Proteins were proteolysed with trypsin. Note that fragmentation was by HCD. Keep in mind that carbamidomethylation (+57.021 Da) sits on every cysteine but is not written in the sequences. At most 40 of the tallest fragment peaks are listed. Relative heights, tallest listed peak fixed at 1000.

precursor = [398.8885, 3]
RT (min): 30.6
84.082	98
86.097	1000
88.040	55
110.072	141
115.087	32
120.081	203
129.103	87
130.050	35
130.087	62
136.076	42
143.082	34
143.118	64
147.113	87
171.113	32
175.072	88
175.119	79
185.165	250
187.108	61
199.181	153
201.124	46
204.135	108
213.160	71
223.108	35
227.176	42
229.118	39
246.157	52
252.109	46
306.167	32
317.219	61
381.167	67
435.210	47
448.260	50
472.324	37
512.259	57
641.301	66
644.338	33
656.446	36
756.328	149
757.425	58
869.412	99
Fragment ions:
- 175.12: y1
- 512.26: y4
- 641.30: y5
- 756.33: y6
- 869.41: y7
- 435.21: y7++
- 213.16: b2
- 185.17: a2
- 199.18: internal-LI-CO
- 201.12: internal-LD-CO
- 227.18: internal-LI
- 229.12: internal-LD
- 86.10: imm(L/I)
- 88.04: imm(D)
- 110.07: imm(H)
Proposed sequence: VLILDEAHER - fairly high / VIILDEAHER - very low
Mass alone cannot separate the I and L versions.
Calculated monoisotopic mass: 1193.6404 Da; Intensity explained: 60%; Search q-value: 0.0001; Precursor neutral mass: 1193.644 Da; Stretches of unproven order: V1-L2, A7-E9